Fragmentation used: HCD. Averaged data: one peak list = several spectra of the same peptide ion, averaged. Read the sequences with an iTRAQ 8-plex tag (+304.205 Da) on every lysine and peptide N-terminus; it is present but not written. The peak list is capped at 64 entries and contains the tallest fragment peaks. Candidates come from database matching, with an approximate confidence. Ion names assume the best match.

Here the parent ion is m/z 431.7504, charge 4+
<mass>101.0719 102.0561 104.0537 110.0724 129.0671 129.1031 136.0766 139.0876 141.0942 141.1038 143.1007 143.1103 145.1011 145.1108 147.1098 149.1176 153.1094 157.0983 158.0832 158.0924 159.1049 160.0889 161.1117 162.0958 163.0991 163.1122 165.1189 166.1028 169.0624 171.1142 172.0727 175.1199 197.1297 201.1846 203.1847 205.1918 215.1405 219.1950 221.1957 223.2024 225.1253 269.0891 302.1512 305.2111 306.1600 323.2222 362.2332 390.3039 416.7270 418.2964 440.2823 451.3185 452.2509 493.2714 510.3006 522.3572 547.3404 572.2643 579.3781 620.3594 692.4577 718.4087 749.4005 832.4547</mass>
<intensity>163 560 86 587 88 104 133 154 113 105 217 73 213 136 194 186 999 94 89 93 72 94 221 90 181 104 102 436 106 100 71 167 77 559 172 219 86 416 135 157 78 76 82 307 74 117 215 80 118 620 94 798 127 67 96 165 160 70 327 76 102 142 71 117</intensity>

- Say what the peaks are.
  451.3185 y1 +K, 522.3572 y2 +A, 579.3781 y3 +G, 692.4577 y4 +L, 418.2964 b1 +L, 547.3404 b2 +E, 718.4087 b4 +GN, 832.4547 b5 +N, 390.3039 a1, 102.0561 immonium E, 305.2111 tag ion

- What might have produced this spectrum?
  1) LEGNNAELGAK [99%]

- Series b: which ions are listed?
  b1, b2, b4 and b5.

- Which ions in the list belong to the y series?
  y1, y2, y3 and y4.

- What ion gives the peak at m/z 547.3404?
  The signal at m/z 547.3404 is annotated b2: the first 2 residues (LE), charge 1+.

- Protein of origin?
  Succinate--CoA ligase [ADP-forming] subunit beta (sucC, P0A836), residues 349 to 359.